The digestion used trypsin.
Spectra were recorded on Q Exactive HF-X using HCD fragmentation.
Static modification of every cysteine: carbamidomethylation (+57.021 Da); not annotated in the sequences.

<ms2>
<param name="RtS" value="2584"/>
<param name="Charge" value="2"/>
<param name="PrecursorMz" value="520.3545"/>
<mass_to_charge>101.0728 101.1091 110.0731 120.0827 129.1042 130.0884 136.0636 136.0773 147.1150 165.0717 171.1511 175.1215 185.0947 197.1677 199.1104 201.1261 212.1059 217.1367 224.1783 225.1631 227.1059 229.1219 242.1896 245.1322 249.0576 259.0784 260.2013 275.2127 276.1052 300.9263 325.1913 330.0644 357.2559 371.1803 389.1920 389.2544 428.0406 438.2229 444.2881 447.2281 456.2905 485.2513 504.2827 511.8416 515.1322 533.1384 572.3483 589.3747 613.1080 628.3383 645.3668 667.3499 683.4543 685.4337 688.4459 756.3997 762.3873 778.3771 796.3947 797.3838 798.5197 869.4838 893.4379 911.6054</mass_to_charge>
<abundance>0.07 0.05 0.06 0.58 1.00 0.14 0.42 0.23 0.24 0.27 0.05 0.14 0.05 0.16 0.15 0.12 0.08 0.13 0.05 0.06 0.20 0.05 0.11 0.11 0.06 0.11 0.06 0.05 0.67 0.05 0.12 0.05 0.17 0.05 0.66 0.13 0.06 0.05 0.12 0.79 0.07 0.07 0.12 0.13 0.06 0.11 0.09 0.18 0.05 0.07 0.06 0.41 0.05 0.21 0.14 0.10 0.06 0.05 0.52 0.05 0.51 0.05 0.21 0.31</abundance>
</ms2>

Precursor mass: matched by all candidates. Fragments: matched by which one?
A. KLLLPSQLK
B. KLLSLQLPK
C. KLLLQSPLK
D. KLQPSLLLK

Best fit: C

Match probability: 99%
Marked peaks: 147.12 y(1), 260.20 y(2), 357.26 y(3), 444.29 y(4), 572.35 y(5), 685.43 y(6), 798.52 y(7), 911.61 y(8), 242.19 b(2), 683.45 b(6), 129.10 y(1)-H2O, 130.09 y(1)-NH3, 224.18 b(2)-H2O, 225.16 b(2)-NH3, 101.11 a(1), 511.84 prec-NH3 2+, 101.07 imm. Q
Looks chimeric with: FPEYDTLR/2 at m/z 520.76, with 175.12 y(1), 245.13 b(2), 389.25 y(3), 504.28 y(4), 667.35 y(5), 796.39 y(6)